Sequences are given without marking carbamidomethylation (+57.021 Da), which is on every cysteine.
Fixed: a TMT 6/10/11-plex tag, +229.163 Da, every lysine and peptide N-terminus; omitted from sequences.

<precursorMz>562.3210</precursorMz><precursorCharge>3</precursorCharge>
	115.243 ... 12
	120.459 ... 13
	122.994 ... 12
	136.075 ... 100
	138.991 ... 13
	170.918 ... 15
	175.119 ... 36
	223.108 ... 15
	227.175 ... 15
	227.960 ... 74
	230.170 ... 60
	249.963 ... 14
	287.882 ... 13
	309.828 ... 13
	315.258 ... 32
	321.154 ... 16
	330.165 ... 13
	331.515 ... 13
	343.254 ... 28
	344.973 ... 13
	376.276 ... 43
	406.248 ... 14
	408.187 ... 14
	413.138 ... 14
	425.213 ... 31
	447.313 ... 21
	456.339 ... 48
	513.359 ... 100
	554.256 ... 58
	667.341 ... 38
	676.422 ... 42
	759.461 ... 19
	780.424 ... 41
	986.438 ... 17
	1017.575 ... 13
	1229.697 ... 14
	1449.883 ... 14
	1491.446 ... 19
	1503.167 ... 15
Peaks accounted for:
mz,ion
175.119,y1+
425.213,y3+
554.256,y4+
667.341,y5+
780.424,y6+
343.254,b1+
456.339,b2+
513.359,b3+
676.422,b4+
321.154,y2-NH3+
408.187,y3-NH3+
759.461,b5-H2O+
315.258,a1+
227.175,LL internal
330.165,LES internal
136.075,imm(Y)
230.170,tag ion
Proposed sequence: ILGYTQLLESYR 0.99
Modifications: only the fixed ones | Chemical formula: C75[13C]4H126N17[15N]O22 | Precursor mass error: +0.8 ppm | Intensity explained: 63% | Bond coverage: 9 of 11 | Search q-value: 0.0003 | Species: Drosophila melanogaster

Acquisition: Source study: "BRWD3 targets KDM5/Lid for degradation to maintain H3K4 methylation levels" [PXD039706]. This one is from Drosophila melanogaster. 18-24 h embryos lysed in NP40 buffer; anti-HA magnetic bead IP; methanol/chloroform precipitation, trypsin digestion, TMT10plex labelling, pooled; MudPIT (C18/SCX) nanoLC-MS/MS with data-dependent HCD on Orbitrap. Sample details: material: embryos; time: 18-24 h after egg laying; extract: anti-HA immunoprecipitation; mixed conditions: BRWD3-HA IP and Oregon-R control IP, 3 replicates each. Digest: trypsin. Spectra were recorded on Orbitrap Fusion using HCD fragmentation.